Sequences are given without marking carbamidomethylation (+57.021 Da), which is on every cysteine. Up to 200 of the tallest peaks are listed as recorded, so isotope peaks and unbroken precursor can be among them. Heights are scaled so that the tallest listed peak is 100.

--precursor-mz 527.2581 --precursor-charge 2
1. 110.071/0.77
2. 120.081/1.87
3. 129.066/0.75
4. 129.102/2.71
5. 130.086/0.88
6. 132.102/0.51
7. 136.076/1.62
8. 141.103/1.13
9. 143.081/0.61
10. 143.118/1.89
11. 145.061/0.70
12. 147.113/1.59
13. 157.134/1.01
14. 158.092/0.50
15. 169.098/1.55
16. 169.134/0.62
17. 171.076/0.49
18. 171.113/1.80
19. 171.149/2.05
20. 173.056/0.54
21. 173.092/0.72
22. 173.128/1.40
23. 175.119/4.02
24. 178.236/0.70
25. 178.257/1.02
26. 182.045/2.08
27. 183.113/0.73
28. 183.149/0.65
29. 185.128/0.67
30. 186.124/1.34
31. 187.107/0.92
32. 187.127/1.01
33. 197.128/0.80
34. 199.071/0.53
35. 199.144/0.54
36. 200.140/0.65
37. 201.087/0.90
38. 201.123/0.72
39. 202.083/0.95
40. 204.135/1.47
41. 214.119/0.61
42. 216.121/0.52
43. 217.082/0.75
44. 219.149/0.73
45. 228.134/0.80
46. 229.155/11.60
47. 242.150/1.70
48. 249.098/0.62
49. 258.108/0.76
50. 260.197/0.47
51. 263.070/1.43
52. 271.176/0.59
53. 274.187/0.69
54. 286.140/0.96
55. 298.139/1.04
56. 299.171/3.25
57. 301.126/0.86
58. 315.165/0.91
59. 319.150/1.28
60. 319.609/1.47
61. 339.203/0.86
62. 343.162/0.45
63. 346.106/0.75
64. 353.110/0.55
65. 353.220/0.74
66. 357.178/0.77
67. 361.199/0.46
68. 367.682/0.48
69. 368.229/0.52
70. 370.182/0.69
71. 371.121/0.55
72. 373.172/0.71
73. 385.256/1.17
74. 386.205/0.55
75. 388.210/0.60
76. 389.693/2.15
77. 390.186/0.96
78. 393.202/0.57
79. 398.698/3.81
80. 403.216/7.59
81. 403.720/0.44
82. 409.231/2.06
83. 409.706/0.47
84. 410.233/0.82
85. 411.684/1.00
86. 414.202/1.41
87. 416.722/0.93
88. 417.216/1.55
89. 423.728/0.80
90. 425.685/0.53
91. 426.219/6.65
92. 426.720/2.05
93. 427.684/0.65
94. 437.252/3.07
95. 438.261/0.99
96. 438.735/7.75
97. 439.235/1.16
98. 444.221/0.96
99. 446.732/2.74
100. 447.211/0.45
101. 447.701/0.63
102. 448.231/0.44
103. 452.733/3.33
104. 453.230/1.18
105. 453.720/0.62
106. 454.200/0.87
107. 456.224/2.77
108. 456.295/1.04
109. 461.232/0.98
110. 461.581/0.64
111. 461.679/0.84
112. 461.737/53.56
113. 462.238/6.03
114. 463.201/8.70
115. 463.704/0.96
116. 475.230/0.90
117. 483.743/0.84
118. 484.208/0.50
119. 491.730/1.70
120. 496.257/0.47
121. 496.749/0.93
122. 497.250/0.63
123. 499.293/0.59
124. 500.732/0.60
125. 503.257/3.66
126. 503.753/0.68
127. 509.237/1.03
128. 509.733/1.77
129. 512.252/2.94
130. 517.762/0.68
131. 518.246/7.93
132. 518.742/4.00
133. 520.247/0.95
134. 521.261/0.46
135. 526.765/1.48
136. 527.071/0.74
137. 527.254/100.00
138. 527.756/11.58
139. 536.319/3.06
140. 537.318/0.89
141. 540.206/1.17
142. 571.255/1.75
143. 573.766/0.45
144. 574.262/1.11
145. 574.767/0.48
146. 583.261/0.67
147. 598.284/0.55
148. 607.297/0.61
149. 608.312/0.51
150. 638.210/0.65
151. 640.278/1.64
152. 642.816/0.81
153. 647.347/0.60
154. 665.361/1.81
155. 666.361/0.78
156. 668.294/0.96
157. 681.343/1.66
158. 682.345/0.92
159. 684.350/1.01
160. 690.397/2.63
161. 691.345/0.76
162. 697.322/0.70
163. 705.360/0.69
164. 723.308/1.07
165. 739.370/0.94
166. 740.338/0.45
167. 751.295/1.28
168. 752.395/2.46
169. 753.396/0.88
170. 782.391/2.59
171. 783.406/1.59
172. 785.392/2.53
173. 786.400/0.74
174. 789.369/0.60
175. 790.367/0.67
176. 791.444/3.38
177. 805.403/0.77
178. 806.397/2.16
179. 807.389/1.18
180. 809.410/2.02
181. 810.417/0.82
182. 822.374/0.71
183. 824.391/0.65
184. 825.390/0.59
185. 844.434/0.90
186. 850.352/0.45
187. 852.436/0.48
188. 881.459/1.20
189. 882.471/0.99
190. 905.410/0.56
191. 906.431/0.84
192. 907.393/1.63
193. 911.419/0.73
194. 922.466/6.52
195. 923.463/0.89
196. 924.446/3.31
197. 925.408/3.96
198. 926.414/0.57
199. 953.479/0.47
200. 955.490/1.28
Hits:
- DM[Oxidation]TYAAPLR, good
Mods: oxidation on M2; Precursor error: +5.3 ppm; Backbone bonds with an ion: 5 of 8; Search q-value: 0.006; Precursor neutral mass: 1052.502 Da; Residues the ladder does not order: D1-M2, Y4-A5, P7-L8
Fragment matches:
| m/z | ion |
|---|---|
| 527.254 | prec(2+) |
| 527.756 | prec(2+)+i |
| 175.119 | y1 |
| 791.444 | y7 |
| 690.397 | y6 |
| 136.076 | Imm-Y |
| 263.070 | b2 |
| 385.256 | y3 |
| 456.295 | y4 |
| 461.232 | y8-17(2+) |
| 346.106 | b3-18 |
| 271.176 | y2-17 |
| 199.071 | b2-64 |
| 368.229 | y3-17 |
| 158.092 | y1-17 |
Probably mixed in: QHSIAATDVAVQVTGSQPHR [z=4] - y3 409.231, b6 608.312, y6 681.343, y7 782.391, b8 824.391, y8 881.459, b9 923.463

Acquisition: Source organism: Moorella thermoacetica ATCC 39073. Recorded for this sample: strain: ATCC 39073. The proteins had been digested by trypsin. Spectra from Orbitrap Fusion Lumos, fragmentation method HCD.